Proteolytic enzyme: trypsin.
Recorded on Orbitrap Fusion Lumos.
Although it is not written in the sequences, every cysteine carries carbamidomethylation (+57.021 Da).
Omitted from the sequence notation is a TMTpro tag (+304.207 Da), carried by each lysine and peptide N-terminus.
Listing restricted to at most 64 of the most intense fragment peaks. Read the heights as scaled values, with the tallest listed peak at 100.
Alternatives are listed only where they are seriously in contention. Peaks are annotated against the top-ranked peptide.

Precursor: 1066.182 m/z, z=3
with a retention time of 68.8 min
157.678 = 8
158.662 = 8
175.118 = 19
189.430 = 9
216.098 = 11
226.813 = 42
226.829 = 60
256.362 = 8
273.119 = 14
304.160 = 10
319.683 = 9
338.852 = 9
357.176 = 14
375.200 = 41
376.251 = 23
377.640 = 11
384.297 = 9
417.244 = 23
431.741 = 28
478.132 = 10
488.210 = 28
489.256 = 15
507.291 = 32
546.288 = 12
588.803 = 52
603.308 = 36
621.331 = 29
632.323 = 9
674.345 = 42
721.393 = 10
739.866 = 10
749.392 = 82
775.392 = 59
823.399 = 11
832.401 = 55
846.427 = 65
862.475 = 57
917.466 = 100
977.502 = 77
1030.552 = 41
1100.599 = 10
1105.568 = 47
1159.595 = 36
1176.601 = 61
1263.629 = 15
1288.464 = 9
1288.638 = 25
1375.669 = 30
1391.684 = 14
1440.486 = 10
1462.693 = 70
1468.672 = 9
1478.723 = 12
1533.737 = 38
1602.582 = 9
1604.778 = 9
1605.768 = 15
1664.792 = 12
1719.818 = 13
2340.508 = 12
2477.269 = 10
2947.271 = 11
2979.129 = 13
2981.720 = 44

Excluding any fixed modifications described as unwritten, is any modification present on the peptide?
The answer is no.

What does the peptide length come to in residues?
Peptide length = 28 residues.

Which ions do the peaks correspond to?
  175.118 y1 +R
  304.160 y2 +E
  417.244 y3 +I
  546.288 y4 +E
  603.308 y5 +G
  674.345 y6 +A
  775.392 y7 +T
  846.427 y8 +A
  917.466 y9 +A
  1030.552 y10 +I
  1159.595 y11 +E
  1288.638 y12 +E
  1375.669 y13 +S
  1462.693 y14 +S
  1533.737 y15 +A
  1604.778 y16 +A
  376.251 b1 +A
  507.291 b2 +M
  621.331 b3 +N
  749.392 b4 +Q
  862.475 b5 +L
  977.502 b6 +D
  1105.568 b7 +Q
  1176.601 b8 +A
  1263.629 b9 +S
  1391.684 b10 +Q
  1478.723 b11 +S
  721.393 a4
  216.098 int(SQ)
  273.119 int(SNA)
  357.176 int(QLD)
  1605.768 y16 iso1

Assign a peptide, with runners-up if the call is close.
AMNQLDQASQSNAASSEEIAATAGEIER
Est. probability: 99%

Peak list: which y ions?
y1, y2, y3, y4, y5, y6, y7, y8, y9, y10, y11, y12, y13, y14, y15 and y16.

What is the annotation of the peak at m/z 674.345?
The ion y6 gives the peak at m/z 674.345; it corresponds to the last 6 residues (AGEIER), charge 1+.

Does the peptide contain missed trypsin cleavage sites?
It has none.